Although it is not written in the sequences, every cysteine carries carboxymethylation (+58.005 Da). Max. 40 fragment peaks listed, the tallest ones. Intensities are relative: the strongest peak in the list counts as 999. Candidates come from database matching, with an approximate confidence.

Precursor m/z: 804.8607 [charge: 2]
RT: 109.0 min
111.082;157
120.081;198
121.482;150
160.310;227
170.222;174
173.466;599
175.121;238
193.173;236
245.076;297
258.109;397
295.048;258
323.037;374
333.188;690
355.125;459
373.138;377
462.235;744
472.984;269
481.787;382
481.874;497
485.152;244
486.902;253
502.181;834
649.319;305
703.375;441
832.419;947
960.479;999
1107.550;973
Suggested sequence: S(fo)EQEFQEQLESAR
Match confidence: 0.45
Not ruled out: (fo)-SEQEFQEQLESAR 0.40
Protein match: Methylcrotonoyl-CoA carboxylase subunit alpha, mitochondrial (MCCC1, Q96RQ3); Species: Homo sapiens; Neutral mass: 1607.707 Da
Assigned peaks, assuming the first:
y8 960.479
y9 1107.550
y7 832.419
b4 502.181
y4 462.235
y3 333.188
b3-H2O 355.125
y6 703.375
int(EQ) 258.109
b3 373.138
b2 245.076
b4-NH3 485.152
y1 175.121
imm. F 120.081

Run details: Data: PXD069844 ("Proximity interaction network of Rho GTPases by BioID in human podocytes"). The sample derives from Homo sapiens. Conditions of this sample: material: immortalized podocytes, streptavidin pulldown; treatment: BioID bait Rac1; genotype: nucleotide-free mutant. Digested with trypsin. Instrument used: Orbitrap Fusion.